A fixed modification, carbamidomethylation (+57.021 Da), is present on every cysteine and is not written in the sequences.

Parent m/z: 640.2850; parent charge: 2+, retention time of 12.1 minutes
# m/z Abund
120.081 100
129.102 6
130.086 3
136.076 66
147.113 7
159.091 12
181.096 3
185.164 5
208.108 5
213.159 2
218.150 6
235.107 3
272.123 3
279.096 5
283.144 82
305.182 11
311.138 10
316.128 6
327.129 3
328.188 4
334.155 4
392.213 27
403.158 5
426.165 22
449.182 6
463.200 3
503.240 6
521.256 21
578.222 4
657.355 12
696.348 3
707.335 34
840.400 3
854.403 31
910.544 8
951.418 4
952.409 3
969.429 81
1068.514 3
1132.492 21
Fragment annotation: y1 at 147.113; y2 at 218.150; y3 at 305.182; y4 at 392.213; y5 at 521.256; y6 at 707.335; y7 at 854.403; y8 at 969.429; y9 at 1132.492; b2 at 311.138; b3 at 426.165; y1-H2O at 129.102; y1-NH3 at 130.086; y5-H2O at 503.240; y8-H2O at 951.418; y8-NH3 at 952.409; a2 at 283.144; internal YD at 279.096; internal WE at 316.128; internal FW at 334.155; internal WES at 403.158; internal DFW at 449.182; internal FWE at 463.200; internal DFWE at 578.222; Imm-F at 120.081; Imm-Y at 136.076; Imm-W at 159.091
Match: FYDFWESSAK, 99%
Mods: none; Elemental formula: C62H78N12O18; Monoisotopic mass: 1278.5557 Da; Precursor error: -0.2 ppm; Neutral mass: 1278.555 Da

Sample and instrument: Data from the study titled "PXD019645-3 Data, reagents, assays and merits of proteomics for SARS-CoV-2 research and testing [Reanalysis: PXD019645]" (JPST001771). Sample details: material: cells. Proteolysis: trypsin. Run on Orbitrap Fusion Lumos.